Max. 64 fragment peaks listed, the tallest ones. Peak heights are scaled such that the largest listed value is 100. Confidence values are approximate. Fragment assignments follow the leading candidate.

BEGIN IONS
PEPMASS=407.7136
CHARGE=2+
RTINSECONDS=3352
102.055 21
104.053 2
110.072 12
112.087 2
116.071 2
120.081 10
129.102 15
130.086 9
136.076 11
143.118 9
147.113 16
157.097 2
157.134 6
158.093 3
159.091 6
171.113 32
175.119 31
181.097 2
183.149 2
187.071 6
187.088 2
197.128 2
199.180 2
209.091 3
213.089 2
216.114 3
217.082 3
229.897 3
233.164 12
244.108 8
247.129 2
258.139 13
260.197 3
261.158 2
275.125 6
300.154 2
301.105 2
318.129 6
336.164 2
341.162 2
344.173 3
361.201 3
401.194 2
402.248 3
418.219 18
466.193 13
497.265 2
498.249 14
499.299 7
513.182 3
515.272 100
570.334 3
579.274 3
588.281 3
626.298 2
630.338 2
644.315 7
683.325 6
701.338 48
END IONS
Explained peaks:
y1: 175.119
y2: 361.201
y3: 418.219
y4: 515.272
y4^2+: 258.139
y5: 644.315
y6: 701.338
b2: 171.113
b3: 300.154
y1-NH3: 158.093
y2-NH3: 344.173
y3-NH3: 401.194
y4-H2O: 497.265
y4-NH3: 498.249
y5-H2O: 626.298
y6-H2O: 683.325
a2: 143.118
internal-GE: 187.071
internal-GW-CO: 216.114
internal-GW: 244.108
internal-PGW: 341.162
imm(E): 102.055
imm(R-NH3): 112.087
imm(W): 159.091
Top hit: LGEPGWR (99%)
Theoretical neutral mass: 813.4133 Da; Error: -0.8 ppm; Share of listed intensity explained: 67%; Measured neutral mass: 813.413 Da; Residues the ladder does not order: none

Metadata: Enzyme used for proteolysis: trypsin. Spectrometer: Q Exactive.